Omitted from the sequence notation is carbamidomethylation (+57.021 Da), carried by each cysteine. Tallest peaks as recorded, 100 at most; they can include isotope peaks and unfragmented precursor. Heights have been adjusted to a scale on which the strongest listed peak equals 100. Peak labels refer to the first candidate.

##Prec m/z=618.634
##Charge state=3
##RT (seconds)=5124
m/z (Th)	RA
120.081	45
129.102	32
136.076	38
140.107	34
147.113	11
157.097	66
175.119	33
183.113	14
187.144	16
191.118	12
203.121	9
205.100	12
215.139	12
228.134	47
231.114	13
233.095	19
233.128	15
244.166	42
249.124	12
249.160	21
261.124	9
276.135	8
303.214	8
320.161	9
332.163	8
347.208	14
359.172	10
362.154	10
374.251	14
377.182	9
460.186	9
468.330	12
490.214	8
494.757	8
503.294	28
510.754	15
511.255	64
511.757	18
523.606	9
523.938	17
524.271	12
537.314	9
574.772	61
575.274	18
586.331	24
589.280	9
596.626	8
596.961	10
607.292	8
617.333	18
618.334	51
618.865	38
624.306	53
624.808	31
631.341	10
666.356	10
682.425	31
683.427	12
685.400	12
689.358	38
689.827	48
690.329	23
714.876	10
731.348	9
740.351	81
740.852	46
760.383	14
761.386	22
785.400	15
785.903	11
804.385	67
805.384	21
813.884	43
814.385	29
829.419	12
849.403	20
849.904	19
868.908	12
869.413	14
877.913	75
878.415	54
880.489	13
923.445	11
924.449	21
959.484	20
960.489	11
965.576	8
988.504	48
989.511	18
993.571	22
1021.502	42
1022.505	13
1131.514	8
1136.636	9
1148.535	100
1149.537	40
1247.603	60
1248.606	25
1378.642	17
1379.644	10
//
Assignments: y1 +R = 175.119; y2 +K = 303.214; y3 +A = 374.251; y4 +E = 503.294; y6 +AD = 689.358; y7 +D = 804.385; y8 +K[Propionyl] = 988.504; y8++ = 494.757; y9 +C = 1148.535; y9++ = 574.772; y10 +V = 1247.603; y10++ = 624.306; y11 +M = 1378.642; y11++ = 689.827; y12++ +T = 740.351; y13++ +F = 813.884; y14++ +A = 849.403; y15++ +G = 877.913; b2 +VG = 157.097; b3 +A = 228.134; b6 +FTM = 607.292; y9-NH3 = 1131.514; y12-H2O++ = 731.348; y15-H2O++ = 868.908; b6-H2O = 589.280; a2 = 129.102; internal TM-CO = 205.100; internal FT-H2O = 231.114; internal TM = 233.095; internal FT = 249.124; internal GAF = 276.135; internal AFT = 320.161; internal TMV = 332.163; internal GAFT = 377.182; internal CK[Propionyl]D = 460.186; imm F = 120.081; y9++ iso1 = 575.274; y10++ iso1 = 624.808; y11++ iso1 = 690.329; y12++ iso1 = 740.852; y7 iso1 = 805.384; y13++ iso1 = 814.385; y14++ iso1 = 849.904; y15-H2O++ iso1 = 869.413; y15++ iso1 = 878.415; y8 iso1 = 989.511; y9 iso1 = 1149.537; y10 iso1 = 1248.606; y11 iso1 = 1379.644
Proposed peptides:
1. VGAFTMVCK[Propionyl]DADEAKR | fairly confident, 90%
PTMs: propionylation on K9
Calculated mass: 1852.8812 Da
Explained intensity: 62%
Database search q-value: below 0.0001
Protein match: Aspartate aminotransferase, mitochondrial (GOT2, P00505)
Protein positions: 288-303
Protein's organism: Homo sapiens
Order not fixed by the main ion series: A11-D12

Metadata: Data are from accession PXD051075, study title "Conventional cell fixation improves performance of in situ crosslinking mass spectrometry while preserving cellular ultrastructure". The study covers Escherichia coli and Homo sapiens. Sample conditions: strain: A549; material: cells; treatment: 4% formaldehyde fixation; dose: 1 mM labeling reagent; time: 30 min labeling; medium: Ham's F-12K with 10% FBS. Digestion protease: trypsin. Setup: Orbitrap Eclipse, HCD.